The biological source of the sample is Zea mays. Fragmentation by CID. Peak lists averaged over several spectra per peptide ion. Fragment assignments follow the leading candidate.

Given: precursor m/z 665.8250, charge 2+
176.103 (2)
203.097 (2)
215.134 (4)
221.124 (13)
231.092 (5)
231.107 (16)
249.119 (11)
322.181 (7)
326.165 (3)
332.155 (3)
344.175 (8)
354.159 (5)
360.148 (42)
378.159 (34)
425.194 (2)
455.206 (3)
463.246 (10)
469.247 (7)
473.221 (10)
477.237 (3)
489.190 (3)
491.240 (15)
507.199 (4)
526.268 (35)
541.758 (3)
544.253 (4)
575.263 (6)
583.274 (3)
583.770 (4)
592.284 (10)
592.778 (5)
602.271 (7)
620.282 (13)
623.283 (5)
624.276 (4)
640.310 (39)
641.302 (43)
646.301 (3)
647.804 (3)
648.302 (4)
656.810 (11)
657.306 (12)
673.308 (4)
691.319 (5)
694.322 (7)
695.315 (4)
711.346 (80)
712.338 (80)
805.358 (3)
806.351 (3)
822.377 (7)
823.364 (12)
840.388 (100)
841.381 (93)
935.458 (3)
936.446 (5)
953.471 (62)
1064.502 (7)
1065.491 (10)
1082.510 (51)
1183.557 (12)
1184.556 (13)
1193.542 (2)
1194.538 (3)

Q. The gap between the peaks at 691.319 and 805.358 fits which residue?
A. Here the gap is 114.039, a match for asparagine (N) with its residue mass of 114.043.

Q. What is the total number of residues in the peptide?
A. Residues: 11.

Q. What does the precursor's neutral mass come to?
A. By the relation M = (m/z − 1.00728) × 2, M is 1329.635 Da.

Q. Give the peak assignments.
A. 203.097 = int(TE-CO) | 221.124 = a2 | 231.092 = int(TE) | 231.107 = b2-H2O | 249.119 = b2 | 322.181 = y2 | 326.165 = int(TEL-H2O) | 344.175 = int(TEL) | 360.148 = b3-H2O | 378.159 = b3 | 463.246 = a4 | 469.247 = y3 | 473.221 = int(TELE) | 477.237 = y8++ | 491.240 = b4 | 526.268 = y4 | 541.758 = y9++ | 583.274 = y10-H2O++ | 583.770 = y10-NH3++ | 592.284 = y10++ | 592.778 = y10++ 13C | 602.271 = b5-H2O | 620.282 = b5 | 623.283 = y5-NH3 | 640.310 = y5 | 656.810 = p-H2O++ | 657.306 = p-NH3++ | 673.308 = b6-H2O | 691.319 = b6 | 694.322 = y6-NH3 | 695.315 = y6-NH3 13C | 711.346 = y6 | 805.358 = b7 | 822.377 = y7-H2O | 823.364 = y7-NH3 | 840.388 = y7 | 841.381 = y7 13C | 935.458 = y8-H2O | 936.446 = y8-NH3 | 953.471 = y8 | 1064.502 = y9-H2O | 1065.491 = y9-NH3 | 1082.510 = y9 | 1183.557 = y10 | 1184.556 = y10 13C

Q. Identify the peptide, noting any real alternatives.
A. FTELEANGFFR
Confidence: 99%
Runners-up: none

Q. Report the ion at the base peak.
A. The ion y7 accounts for m/z 840.388: the last 7 residues (EANGFFR), charge 1+.